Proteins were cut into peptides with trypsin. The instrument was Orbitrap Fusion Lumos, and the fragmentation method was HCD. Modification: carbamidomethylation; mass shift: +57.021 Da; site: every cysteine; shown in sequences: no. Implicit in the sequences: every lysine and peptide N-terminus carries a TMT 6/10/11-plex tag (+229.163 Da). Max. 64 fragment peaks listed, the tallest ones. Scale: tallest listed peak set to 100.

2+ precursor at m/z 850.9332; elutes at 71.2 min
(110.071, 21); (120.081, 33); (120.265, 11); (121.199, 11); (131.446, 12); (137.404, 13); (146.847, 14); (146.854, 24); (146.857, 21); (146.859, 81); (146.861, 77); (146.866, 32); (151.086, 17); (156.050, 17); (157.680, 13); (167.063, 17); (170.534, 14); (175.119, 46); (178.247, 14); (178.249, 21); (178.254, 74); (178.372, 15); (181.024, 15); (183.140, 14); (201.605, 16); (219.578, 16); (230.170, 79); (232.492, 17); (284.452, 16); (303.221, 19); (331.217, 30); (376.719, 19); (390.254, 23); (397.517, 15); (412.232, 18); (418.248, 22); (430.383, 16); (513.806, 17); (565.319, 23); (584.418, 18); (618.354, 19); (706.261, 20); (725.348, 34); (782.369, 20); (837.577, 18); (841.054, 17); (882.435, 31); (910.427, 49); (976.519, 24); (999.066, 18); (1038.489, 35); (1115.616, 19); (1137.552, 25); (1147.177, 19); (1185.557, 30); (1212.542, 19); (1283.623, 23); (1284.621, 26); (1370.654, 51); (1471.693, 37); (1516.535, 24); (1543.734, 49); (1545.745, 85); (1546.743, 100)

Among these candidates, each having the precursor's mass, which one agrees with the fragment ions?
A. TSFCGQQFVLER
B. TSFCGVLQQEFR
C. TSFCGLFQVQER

A, sequence TSFCGQQFVLER.

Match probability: 0.99
Ions assigned: y1 = 175.12, y8 = 976.52, y10 = 1283.62, y11 = 1370.65, b1 = 331.22, b2 = 418.25, b3 = 565.32, b4 = 725.35, b5 = 782.37, b6 = 910.43, b7 = 1038.49, b8 = 1185.56, b9 = 1284.62, a1 = 303.22, a2 = 390.25, a6 = 882.44, F immonium = 120.08, cleaved tag = 230.17